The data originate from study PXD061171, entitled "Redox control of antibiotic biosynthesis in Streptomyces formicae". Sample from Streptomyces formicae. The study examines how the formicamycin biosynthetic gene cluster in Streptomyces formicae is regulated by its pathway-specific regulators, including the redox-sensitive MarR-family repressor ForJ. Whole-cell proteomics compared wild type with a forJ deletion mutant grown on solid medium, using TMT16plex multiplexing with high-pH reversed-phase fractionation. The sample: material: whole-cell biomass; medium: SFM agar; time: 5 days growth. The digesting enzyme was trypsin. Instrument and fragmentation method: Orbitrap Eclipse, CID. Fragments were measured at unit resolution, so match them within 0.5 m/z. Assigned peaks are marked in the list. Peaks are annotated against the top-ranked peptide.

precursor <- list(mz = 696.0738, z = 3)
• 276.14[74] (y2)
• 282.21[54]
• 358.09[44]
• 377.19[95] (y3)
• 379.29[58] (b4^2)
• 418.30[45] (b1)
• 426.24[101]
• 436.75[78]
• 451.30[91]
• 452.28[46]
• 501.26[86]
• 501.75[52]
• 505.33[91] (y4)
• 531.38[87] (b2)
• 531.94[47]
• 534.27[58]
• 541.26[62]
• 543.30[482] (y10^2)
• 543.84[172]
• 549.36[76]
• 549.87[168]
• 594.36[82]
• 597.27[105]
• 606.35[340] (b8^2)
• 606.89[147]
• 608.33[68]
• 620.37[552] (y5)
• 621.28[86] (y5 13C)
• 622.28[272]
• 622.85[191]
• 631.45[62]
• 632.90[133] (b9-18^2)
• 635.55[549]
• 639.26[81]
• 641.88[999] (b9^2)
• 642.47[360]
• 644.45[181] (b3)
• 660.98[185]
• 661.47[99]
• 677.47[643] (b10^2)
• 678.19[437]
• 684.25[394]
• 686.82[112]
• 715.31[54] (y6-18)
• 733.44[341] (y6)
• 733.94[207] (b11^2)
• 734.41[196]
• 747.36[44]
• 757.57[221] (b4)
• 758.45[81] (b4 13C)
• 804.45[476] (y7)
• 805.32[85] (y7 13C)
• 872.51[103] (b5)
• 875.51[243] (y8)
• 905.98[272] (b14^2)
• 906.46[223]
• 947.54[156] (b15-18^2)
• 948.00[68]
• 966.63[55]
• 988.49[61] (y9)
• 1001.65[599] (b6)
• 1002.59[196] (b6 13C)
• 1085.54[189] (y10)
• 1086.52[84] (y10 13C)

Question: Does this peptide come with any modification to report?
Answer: Yes, it carries a TMTpro tag on the N-terminus.

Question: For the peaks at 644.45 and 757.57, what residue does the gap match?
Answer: Measured gap 113.12 versus residue mass 113.08: a match to leucine or isoleucine (L/I).

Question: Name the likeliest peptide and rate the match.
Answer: [TMTpro]-LLLLDEPLAALDQTTR
Est. probability: 99%

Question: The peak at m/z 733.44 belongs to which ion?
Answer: The m/z 733.44 peak is y6, meaning the last 6 residues (LDQTTR), charge 1+.

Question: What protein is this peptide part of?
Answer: Molybdate ABC transporter permease subunit (modB, A0ABY3WZ84), residues 465 to 480 (other genes whose proteins hold it: 1).

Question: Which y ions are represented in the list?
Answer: y2, y3, y4, y5, y6, y7, y8, y9 and y10.